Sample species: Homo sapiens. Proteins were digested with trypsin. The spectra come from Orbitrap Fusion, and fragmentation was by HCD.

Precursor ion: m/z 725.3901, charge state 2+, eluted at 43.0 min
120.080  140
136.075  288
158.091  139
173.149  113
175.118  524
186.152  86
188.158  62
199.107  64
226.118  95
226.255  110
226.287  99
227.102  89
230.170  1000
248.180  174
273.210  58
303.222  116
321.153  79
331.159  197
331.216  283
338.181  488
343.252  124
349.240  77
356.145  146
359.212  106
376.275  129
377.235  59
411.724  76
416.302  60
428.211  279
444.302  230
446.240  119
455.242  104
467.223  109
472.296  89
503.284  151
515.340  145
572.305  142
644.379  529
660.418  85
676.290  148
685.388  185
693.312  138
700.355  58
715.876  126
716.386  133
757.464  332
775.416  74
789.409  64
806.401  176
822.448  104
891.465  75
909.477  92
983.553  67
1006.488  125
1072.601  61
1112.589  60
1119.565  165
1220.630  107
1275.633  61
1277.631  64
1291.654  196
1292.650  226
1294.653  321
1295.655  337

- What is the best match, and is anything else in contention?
  [+229.1629]-TLAELPEEYR - 99%

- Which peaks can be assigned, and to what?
  230.170 = whole tag, 644.379 = b4, 175.118 = y1, 338.181 = y2, 757.464 = b5, 136.075 = immonium Y, 331.216 = b1, 444.302 = b2, 806.401 = y6, 1119.565 = y9, 676.290 = y5-17, 356.145 = internal PEE, 515.340 = b3, 158.091 = y1-17, 693.312 = y5, 716.386 = precursor-18^2, 1006.488 = y8, 303.222 = a1, 467.223 = y3, 227.102 = internal PE, 321.153 = y2-17, 983.553 = b7, 199.107 = internal PE-28, 416.302 = a2, 1112.589 = b8

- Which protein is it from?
  tRNA wybutosine-synthesizing protein 5 (TYW5, A2RUC4), residues 285 to 294.

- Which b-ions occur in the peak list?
  b1, b2, b3, b4, b5, b7 and b8.